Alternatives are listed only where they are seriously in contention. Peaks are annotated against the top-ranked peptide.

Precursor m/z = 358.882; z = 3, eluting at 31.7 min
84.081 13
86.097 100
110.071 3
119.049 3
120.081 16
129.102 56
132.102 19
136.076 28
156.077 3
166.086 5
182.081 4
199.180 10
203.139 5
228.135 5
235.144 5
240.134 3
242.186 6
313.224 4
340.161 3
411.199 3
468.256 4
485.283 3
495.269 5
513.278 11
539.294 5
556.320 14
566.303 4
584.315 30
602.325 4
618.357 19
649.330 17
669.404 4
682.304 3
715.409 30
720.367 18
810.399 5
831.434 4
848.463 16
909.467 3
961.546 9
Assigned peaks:
y1 182.081
y5 649.330
y6 720.367
y7 848.463
y8 961.546
y7-17 831.434
a2 199.180
internal IK 242.186
internal IKA 313.224
internal PNQ 340.161
internal APNQ 411.199
internal PNQK 468.256
immonium K-17 84.081
immonium L/I 86.097
immonium Y 136.076
Sequence: IIKAPNQKY [very high, 99%]
PTMs: none | Share of listed intensity explained: 48% | Protein: Homocysteine-responsive endoplasmic reticulum-resident ubiquitin-like domain member 2 protein (HERPUD2, Q9BSE4) | Protein positions: 13-21 | Residues the ladder does not order: P5-K8

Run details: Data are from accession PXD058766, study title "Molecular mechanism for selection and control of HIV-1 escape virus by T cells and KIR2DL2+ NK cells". Organisms in this study: Homo sapiens and Human immunodeficiency virus 1. Recorded for this sample: strain: CD4.221-C*12:02; material: B lymphoblastoid cells; treatment: HIV-1 NL4-3 PolV472A infection; genotype: virus Pol V472A mutant; time: 3 days post infection; extract: HLA class I peptides (W6/32 immunoprecipitation); fraction: even fraction pool. Keep in mind that nobody digested this sample with a protease before measuring it. Mass spectrometer used: Q Exactive HF.